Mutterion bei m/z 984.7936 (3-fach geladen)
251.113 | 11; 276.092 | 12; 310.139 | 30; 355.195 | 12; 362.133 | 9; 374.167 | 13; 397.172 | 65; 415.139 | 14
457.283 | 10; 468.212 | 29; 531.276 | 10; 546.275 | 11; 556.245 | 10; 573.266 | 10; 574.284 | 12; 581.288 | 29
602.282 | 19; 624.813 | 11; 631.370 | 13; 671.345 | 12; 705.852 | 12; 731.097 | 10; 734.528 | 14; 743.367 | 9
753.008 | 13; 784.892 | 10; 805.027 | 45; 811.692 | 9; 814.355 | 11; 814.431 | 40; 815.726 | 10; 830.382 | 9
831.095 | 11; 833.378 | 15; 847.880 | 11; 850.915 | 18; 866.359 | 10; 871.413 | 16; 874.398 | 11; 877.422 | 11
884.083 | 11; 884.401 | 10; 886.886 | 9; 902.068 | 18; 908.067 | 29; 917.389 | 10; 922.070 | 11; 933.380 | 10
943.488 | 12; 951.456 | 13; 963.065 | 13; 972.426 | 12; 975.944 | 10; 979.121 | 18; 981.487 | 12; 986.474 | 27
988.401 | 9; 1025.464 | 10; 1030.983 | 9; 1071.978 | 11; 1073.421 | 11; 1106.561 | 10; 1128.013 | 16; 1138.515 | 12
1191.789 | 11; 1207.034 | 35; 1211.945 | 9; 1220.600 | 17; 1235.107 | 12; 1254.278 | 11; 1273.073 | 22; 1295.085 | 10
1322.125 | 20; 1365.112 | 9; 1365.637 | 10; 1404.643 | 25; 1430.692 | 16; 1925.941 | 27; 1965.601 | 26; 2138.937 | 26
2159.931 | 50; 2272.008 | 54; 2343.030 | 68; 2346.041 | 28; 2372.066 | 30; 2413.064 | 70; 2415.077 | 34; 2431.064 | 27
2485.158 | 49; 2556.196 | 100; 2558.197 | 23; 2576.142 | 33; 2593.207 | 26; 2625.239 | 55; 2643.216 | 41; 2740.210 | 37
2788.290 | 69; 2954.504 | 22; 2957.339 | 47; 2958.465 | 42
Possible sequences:
1. LVPFEDLPDEEVGSRELDDDTLASYQ | fairly high
Modifications: none; Calculated mass: 2951.3560 Da; Share of listed intensity explained: 33%; Backbone bonds with an ion: 8 of 25; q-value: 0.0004; Source protein: Glutamate synthase [NADPH] large chain (gltB, P09831); Location: 433-458; Observed mass: 2951.359 Da; Cleavage: one end was not made by the enzyme; Residues the ladder does not order: L1-V2, P3-F4, E5-L7, P8-L17, D18-T21, Y25-Q26
Marked peaks: 310.14 = y2 | 397.17 = y3 | 457.28 = b4 | 468.21 = y4 | 581.29 = y5 | 602.28 = int(PFEDL) | 814.43 = b7 | 979.12 = prec-NH3^3 | 1322.13 = b24^2 | 1365.64 = b12-H2O | 1925.94 = b17 | 2138.94 = y19 | 2372.07 = b21 | 2485.16 = b22 | 2556.20 = b23 | 2625.24 = b24-H2O | 2643.22 = b24 | 2740.21 = y24 | 2788.29 = b25-H2O

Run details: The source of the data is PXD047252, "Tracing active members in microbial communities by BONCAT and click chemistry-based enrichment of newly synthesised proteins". The study covers Saccharomyces cerevisiae and Escherichia coli str. K-12 substr. W3110. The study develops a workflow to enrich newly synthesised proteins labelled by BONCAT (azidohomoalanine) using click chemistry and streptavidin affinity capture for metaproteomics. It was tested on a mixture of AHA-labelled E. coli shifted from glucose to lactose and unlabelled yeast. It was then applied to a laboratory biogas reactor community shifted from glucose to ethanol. Proteins were digested with trypsin. Acquisition was done on Bruker Daltonics timsTOF series.